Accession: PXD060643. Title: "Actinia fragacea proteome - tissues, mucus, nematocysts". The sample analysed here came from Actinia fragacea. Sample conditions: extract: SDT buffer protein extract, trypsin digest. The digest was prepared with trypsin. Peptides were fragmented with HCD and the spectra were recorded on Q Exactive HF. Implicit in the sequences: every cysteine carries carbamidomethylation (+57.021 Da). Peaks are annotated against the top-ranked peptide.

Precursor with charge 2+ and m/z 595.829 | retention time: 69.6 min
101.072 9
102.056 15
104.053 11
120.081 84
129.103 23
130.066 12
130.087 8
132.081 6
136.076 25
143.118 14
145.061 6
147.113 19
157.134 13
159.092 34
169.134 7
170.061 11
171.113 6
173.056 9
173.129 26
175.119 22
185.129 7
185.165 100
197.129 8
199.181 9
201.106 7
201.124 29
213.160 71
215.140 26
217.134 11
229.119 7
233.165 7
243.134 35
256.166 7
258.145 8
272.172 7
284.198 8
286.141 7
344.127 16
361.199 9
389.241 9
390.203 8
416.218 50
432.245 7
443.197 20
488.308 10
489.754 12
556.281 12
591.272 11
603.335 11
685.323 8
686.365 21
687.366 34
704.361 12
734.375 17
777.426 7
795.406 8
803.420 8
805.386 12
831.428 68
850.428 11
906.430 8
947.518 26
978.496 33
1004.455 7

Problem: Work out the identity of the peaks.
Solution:
147.113 y1 +K
389.241 y3 +LE
488.308 y4 +V
603.335 y5 +D
734.375 y6 +M
831.428 y7 +P
416.218 y7 2+
978.496 y8 +F
489.754 y8 2+
213.160 b2 +LV
129.103 y1-H2O
130.087 y1-NH3
258.145 y2-H2O
185.165 a2
215.140 internal LE-CO
243.134 internal LE
344.127 internal PMD
443.197 internal PMDV
556.281 internal PMDVL
685.323 internal PMDVLE
102.056 imm E
104.053 imm M
120.081 imm F

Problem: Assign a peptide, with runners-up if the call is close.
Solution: LVFPMDVLEK (prob. 0.99)

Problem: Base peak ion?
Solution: The ion a2 gives the peak at m/z 185.165; it corresponds to the first 2 residues (LV), charge 1+, minus CO.

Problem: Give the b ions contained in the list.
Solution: b2.

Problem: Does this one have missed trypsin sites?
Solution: None present.